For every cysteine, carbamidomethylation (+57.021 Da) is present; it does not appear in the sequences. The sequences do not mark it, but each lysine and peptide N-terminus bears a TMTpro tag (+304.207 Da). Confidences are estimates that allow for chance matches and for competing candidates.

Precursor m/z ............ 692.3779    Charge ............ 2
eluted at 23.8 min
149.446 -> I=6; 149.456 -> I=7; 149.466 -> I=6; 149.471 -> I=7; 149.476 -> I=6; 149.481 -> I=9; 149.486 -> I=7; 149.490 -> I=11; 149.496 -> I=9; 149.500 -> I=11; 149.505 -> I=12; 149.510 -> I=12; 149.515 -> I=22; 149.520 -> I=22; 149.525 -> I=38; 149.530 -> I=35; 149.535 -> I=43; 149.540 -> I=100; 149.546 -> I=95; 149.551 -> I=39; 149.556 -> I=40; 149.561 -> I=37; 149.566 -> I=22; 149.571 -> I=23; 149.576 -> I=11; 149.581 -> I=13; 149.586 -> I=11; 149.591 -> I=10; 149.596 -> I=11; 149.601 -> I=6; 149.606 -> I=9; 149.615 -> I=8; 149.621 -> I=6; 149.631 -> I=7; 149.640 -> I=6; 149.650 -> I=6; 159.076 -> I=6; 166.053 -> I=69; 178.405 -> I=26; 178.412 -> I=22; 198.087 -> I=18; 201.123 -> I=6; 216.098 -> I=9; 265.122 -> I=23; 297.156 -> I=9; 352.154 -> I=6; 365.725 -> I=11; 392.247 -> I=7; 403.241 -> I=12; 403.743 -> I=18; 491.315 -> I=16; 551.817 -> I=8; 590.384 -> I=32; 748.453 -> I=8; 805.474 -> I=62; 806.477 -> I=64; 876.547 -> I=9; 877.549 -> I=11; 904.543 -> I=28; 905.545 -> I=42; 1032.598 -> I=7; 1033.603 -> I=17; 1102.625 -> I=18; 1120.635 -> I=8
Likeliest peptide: SVVTGGVQSVM(+15.99)
Assignment confidence: very strong, 99%
PTMs: oxidation on M11
Theoretical neutral mass: 1382.7400 Da
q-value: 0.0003
From protein: Perilipin-3 (PLIN3, O60664)
Residues: 167-177
Peptide ends: one end was not made by the enzyme
Residues whose order the peaks leave open: T4-G5
Peaks accounted for:
166.05 y1
198.09 internal TGG-H2O
201.12 y2-CH4SO
216.10 internal TGG
265.12 y2
352.15 y3
392.25 b1
491.32 b2
590.38 b3
748.45 b5
805.47 b6
806.48 b6 isotope
876.55 a7
904.54 b7
1032.60 b8

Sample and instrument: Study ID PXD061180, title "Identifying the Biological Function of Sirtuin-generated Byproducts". Derived from Homo sapiens. Recorded for this sample: strain: HCT116; material: cell lysate; extract: soluble fraction after 48-58 °C heat gradient; multiplexed treatments: water control, O-acetyl-ADP-ribose, ADP-ribose, nicotinamide, NAD, AMP (1 mM each). The digest was prepared with trypsin. Spectra from Orbitrap Fusion Lumos, fragmentation method HCD.